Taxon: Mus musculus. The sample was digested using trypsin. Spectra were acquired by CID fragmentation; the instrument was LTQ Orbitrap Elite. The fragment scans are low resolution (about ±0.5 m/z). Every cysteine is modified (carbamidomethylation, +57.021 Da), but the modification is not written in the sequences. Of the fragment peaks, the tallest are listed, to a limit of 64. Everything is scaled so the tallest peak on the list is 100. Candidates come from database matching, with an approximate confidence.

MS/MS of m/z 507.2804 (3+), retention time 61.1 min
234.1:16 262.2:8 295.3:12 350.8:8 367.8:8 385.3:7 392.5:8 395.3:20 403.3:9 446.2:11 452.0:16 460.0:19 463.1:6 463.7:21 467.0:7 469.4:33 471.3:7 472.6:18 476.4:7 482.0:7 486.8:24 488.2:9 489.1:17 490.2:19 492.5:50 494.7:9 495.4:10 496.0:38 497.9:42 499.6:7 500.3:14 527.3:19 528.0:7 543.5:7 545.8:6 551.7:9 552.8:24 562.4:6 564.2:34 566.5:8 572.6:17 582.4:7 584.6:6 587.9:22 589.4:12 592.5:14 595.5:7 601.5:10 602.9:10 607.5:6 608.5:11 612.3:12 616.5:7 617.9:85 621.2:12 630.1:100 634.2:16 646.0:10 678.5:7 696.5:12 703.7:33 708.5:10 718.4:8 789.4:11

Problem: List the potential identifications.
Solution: NFDKILAEWKQK
Reliability: confident

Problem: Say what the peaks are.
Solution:
a2	234.1
b2	262.2
y3-H2O	385.3
y6++	395.3
y3	403.3
y7++	452.0
y11+++	469.4
b4-NH3	488.2
y9++	572.6
y4	589.4
y10++	630.1
y11++	703.7
y5	718.4
y6	789.4

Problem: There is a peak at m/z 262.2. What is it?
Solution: That peak, m/z 262.2, is b2: the first 2 residues (NF), charge 1+.

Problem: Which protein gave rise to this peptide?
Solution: Myosin-2 (Myh2, G3UW82), residues 1455 to 1466; the same sequence is also encoded elsewhere (other genes: 3).

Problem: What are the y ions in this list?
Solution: y3, y4, y5, y6, y7, y9, y10 and y11.